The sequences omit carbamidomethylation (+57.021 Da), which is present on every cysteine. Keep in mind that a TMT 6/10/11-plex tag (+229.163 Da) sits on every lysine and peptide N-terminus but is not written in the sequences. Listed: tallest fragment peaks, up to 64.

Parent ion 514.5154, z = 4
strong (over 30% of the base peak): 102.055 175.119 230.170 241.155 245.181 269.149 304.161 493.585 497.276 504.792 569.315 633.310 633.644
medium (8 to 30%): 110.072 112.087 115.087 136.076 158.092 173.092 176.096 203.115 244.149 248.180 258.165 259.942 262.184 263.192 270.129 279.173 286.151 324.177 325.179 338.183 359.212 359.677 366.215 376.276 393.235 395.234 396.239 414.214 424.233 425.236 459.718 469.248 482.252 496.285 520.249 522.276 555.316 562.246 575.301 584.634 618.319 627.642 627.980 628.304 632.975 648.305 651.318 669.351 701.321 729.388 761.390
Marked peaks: 175.119 is y1 | 304.161 is y2 | 562.246 is y4 | 359.677 is y5^2 | 459.718 is y7^2 | 359.212 is b1 | 522.276 is b2 | 651.318 is b3 | 504.792 is b4^2 | 569.315 is b5^2 | 669.351 is b7^2 | 584.634 is b10^3 | 627.642 is b11^3 | 158.092 is y1-NH3 | 286.151 is y2-H2O | 701.321 is y5-NH3 | 633.310 is b3-H2O | 102.055 is immonium E | 112.087 is immonium R-NH3 | 136.076 is immonium Y | 230.170 is cleaved tag | 627.980 is b11^3+i
Peptide matches:
  EYEKEAEREEER (prob. 0.99)
Mods: only the fixed ones
Formula: C81[13C]8H141N21[15N]2O32
Theoretical neutral mass: 2054.0322 Da
Precursor error: +0.1 ppm
Share of listed intensity explained: 40%
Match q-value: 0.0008
From protein: RNA-binding protein 25 (Rbm25, B2RY56)
Organism: Mus musculus
Residues the ladder does not order: A6-E7

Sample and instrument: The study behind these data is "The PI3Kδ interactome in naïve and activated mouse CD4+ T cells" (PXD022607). Origin (species): Mus musculus. Recorded for this sample: material: CD4+ T cell blasts; extract: streptavidin affinity purification; mixed: p110δ-AviTag vs control pull-down, unstimulated vs TCR-stimulated. Enzyme used for proteolysis: trypsin. These are HCD spectra acquired on Q Exactive Plus.